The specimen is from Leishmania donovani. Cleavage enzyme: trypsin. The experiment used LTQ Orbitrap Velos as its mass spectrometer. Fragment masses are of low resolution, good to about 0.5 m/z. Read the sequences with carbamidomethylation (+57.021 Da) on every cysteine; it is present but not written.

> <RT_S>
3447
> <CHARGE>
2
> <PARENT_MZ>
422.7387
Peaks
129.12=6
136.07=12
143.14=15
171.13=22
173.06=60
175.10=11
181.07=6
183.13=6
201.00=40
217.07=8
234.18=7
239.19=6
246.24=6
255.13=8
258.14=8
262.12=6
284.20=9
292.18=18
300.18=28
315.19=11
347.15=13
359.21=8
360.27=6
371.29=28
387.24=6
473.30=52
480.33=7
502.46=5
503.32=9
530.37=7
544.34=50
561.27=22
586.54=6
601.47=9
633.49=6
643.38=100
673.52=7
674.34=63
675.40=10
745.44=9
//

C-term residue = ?
Lysine [K].

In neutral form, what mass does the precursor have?
By the relation M = (m/z − 1.00728) × 2, M is 843.463 Da.

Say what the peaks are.
315.19: y_3 +PAK
561.27: y_5 +MD
674.34: y_6 +I
745.44: y_7 +A
171.13: b_2 +VA
284.20: b_3 +I
530.37: b_5 +MD
129.12: y_1-H2O
143.14: a_2
387.24: a_4
675.40: y_6 M+1

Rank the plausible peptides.
VAIMDPAK
Confidence: very likely, 95%

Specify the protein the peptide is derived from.
Hsp70 family protein (CGC20_25470, A0A504XPS1), residues 55 to 62.

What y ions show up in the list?
y3, y5, y6 and y7.